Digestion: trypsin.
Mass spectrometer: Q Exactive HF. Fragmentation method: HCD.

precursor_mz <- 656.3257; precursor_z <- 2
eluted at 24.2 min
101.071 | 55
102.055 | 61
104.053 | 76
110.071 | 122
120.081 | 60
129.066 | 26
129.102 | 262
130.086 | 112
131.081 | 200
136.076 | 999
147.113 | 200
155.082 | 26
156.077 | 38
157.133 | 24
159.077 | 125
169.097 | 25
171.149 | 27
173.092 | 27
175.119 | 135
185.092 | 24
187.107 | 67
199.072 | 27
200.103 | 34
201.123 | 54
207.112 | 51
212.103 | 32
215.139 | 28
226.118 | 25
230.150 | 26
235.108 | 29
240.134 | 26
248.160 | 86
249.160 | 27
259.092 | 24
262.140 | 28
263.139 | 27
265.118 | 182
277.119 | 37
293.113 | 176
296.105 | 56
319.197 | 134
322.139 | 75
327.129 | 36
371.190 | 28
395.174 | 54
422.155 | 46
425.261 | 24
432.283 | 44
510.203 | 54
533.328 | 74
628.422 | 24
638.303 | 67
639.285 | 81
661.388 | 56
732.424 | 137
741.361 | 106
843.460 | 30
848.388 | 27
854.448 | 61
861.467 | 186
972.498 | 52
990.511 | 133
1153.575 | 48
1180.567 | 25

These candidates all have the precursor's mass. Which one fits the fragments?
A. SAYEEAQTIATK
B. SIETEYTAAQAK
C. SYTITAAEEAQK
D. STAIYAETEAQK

SAYEEAQTIATK, candidate A. The counts of b and y ions that match are 12 for A, 2 for B, 1 for C and 1 for D.

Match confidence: 0.99
Peak annotations: 101.07 (imm(Q)); 102.06 (imm(E)); 129.10 (y_1-H2O); 130.09 (y_1-NH3); 131.08 (a_2); 136.08 (imm(Y)); 147.11 (y_1); 155.08 (AT-H2O internal); 159.08 (b_2); 173.09 (AT internal); 200.10 (AQ internal); 207.11 (AY-CO internal); 215.14 (TI internal); 230.15 (y_2-H2O); 235.11 (AY internal); 248.16 (y_2); 259.09 (EE internal); 265.12 (YE-CO internal); 293.11 (YE internal); 319.20 (y_3); 322.14 (b_3); 422.16 (YEE internal); 432.28 (y_4); 533.33 (y_5); 661.39 (y_6); 732.42 (y_7); 843.46 (y_8-H2O); 861.47 (y_8); 972.50 (y_9-H2O); 990.51 (y_9); 1153.58 (y_10)